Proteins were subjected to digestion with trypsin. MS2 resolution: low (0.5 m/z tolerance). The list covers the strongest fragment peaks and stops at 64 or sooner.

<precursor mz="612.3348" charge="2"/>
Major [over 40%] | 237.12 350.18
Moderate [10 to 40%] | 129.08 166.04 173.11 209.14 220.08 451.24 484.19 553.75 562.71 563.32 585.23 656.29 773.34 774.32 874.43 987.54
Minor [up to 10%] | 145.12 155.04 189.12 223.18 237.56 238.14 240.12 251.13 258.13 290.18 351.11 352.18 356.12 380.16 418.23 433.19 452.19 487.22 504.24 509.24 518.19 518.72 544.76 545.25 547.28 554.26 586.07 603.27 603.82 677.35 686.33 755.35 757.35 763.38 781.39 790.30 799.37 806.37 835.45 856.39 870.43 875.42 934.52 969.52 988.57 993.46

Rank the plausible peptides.
VHLTPEEKTAV
Chance of being right: 99%

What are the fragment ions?
  189.12 y2
  209.14 a2
  220.08 b2-NH3
  237.12 b2
  290.18 y3
  350.18 b3
  351.11 b3 iso1
  418.23 y4
  433.19 b4-H2O
  451.24 b4
  452.19 b4 iso1
  547.28 y5
  553.75 b10²⁺ or y10-H2O²⁺
  562.71 y10²⁺
  603.27 p-H2O²⁺
  677.35 b6
  755.35 y7-H2O
  773.34 y7
  774.32 y7 iso1
  806.37 b7
  856.39 y8-H2O
  874.43 y8
  875.42 y8 iso1
  934.52 b8
  969.52 y9-H2O
  987.54 y9
  988.57 y9 iso1

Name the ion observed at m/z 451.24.
For m/z 451.24, the assignment is b4: the first 4 residues (VHLT), charge 1+.

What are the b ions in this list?
b2, b3, b4, b6, b7 and b8.

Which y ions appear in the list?
y2, y3, y4, y5, y7, y8, y9 and y10.